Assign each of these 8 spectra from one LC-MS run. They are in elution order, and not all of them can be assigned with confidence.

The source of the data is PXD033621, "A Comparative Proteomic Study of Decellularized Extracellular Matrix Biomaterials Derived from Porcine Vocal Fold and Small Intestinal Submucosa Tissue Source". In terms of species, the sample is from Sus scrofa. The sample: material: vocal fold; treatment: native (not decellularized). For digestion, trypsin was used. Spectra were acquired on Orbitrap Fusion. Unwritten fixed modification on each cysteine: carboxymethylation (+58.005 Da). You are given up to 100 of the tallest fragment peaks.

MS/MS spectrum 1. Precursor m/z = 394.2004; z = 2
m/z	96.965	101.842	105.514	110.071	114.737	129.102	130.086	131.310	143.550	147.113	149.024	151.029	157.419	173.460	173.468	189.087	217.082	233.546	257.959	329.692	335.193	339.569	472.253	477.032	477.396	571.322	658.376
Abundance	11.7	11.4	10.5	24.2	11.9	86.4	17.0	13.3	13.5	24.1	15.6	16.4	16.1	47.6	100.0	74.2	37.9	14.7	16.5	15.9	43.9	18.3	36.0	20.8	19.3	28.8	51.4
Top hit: SEVHTSK 85% / anything else 15%
Bonds covered: 4 of 6 | Order taken from the database: S1-E2, T5-S6
Ions assigned: y1 (147.113), y3 (335.193), y4 (472.253), y5 (571.322), b2 (217.082), y1-H2O (129.102), y1-NH3 (130.086), a2 (189.087), H immonium (110.071)

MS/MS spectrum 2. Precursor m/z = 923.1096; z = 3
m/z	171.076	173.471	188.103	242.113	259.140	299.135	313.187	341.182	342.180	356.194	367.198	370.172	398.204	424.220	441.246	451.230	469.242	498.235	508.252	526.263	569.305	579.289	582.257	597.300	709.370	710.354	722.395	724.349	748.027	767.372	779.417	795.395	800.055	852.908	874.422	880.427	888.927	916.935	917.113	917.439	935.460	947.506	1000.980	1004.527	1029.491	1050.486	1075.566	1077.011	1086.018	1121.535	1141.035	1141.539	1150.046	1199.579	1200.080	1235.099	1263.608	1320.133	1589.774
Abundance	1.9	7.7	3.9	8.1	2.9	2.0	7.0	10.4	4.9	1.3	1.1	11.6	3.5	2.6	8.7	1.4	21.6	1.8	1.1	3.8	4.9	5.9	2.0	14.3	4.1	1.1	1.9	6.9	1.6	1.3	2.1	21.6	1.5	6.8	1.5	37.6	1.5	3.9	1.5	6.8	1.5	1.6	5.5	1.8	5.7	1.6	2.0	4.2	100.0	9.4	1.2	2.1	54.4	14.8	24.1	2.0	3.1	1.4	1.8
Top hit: no peptide assigned

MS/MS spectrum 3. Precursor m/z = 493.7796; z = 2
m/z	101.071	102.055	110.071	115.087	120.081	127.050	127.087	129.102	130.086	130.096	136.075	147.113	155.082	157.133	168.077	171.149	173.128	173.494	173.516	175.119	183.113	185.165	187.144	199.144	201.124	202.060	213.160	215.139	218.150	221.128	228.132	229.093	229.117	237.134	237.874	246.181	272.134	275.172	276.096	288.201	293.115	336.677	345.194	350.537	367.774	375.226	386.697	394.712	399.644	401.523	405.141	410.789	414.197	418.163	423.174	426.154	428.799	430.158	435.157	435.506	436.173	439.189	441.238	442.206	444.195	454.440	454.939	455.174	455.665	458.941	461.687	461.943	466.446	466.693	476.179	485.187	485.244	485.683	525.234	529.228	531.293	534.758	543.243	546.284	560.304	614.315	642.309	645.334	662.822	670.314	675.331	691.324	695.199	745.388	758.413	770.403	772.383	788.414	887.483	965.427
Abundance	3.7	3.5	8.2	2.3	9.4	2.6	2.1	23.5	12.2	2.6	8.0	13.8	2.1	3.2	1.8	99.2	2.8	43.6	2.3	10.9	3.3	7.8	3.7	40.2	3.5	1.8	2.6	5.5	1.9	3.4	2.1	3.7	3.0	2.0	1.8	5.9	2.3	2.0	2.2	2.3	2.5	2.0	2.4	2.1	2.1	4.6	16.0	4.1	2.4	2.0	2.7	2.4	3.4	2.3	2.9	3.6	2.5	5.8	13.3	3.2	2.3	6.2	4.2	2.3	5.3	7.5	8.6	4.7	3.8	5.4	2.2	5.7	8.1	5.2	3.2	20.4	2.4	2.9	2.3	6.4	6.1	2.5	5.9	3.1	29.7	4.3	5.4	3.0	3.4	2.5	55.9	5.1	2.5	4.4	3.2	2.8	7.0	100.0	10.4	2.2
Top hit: VVLGDQDLK 75% / anything else 25%
Ions assigned: y1 (147.113), y3 (375.226), y6 (675.331), y7 (788.414), y7++ (394.712), y8 (887.483), b2 (199.144), y1-H2O (129.102), y1-NH3 (130.086), y7-H2O (770.403), a2 (171.149), int(VL-CO) (185.165), int(DL-CO) (201.124), int(VL) (213.160), int(DL) (229.117), int(LGDQ) (414.197), Q immonium (101.071)

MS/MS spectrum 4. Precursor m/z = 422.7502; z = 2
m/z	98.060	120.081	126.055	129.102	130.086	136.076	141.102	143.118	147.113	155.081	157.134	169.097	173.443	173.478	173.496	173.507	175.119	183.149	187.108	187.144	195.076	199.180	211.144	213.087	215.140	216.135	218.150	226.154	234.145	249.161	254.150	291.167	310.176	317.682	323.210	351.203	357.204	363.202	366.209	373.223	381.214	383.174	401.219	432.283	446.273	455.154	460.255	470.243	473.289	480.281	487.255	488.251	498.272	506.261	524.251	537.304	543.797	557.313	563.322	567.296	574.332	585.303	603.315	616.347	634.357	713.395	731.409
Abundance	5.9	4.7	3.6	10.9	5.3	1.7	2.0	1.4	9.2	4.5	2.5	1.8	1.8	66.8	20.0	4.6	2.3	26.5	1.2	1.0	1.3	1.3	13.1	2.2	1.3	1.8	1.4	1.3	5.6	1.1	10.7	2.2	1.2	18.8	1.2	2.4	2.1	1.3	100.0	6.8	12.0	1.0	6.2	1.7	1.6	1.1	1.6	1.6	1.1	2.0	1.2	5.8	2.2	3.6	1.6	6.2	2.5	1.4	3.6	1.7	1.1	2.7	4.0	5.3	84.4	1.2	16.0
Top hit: none found
A peptide near this m/z would explain some peaks: IPPGVFSK, charge 2, m/z 422.75; its peaks: y1 (147.113), b2 (211.144), y2 (234.145), y3 (381.214), y4 (480.281), y5 (537.304), y6 (634.357), y7 (731.409)

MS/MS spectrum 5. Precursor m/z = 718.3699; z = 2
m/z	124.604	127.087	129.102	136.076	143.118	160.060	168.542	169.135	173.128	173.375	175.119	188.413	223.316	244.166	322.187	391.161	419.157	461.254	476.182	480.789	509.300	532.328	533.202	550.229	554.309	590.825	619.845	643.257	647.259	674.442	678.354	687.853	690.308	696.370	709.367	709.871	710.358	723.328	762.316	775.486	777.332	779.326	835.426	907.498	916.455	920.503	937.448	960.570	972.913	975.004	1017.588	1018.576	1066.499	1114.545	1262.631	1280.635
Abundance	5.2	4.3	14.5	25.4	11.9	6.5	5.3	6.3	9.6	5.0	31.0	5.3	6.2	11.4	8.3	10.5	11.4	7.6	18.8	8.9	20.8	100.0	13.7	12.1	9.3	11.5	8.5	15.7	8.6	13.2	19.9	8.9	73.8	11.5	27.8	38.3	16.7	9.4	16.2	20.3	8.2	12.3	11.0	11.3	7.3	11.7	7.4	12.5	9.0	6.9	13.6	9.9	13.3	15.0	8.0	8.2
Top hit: no reliable match

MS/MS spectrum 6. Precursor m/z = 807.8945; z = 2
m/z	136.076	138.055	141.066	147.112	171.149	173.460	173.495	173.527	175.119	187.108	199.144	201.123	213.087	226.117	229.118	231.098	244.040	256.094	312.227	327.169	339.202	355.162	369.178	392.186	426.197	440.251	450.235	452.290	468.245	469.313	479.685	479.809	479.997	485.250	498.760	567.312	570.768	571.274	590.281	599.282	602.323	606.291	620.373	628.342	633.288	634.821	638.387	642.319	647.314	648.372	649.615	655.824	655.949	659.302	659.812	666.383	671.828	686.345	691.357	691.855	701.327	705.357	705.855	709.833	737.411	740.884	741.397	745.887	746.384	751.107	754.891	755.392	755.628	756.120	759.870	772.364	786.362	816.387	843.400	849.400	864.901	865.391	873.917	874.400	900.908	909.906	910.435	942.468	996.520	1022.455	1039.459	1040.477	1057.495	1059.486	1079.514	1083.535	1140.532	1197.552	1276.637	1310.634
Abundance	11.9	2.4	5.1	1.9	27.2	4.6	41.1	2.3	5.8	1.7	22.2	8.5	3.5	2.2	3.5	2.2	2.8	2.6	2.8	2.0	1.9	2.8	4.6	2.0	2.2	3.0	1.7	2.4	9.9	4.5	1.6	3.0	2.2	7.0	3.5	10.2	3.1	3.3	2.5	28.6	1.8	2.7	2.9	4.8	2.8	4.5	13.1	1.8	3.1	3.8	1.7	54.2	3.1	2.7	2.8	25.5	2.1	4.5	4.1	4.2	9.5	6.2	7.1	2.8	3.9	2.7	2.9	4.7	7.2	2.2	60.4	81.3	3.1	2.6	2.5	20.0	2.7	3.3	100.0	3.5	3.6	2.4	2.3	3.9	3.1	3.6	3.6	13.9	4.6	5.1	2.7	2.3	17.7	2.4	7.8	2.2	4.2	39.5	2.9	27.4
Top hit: none found

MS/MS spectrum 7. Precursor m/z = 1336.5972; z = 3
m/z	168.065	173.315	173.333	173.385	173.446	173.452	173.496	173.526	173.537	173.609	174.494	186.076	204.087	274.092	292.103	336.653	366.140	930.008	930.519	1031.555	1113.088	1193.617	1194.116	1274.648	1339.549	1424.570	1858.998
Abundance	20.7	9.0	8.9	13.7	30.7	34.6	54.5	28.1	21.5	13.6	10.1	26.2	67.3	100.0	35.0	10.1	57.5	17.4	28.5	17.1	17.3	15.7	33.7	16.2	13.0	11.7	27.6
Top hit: no reliable match

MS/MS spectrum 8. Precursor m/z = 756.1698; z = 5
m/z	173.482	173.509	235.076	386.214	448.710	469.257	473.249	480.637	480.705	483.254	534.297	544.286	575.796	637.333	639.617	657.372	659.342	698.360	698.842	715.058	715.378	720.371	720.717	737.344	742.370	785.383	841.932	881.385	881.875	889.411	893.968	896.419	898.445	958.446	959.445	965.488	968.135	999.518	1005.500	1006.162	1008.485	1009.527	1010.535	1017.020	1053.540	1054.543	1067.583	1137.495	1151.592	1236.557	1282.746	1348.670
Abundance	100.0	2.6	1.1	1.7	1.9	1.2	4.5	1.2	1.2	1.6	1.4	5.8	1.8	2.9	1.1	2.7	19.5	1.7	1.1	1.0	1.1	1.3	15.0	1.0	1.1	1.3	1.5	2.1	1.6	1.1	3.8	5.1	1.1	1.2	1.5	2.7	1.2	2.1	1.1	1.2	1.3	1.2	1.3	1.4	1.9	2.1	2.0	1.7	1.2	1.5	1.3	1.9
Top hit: not identified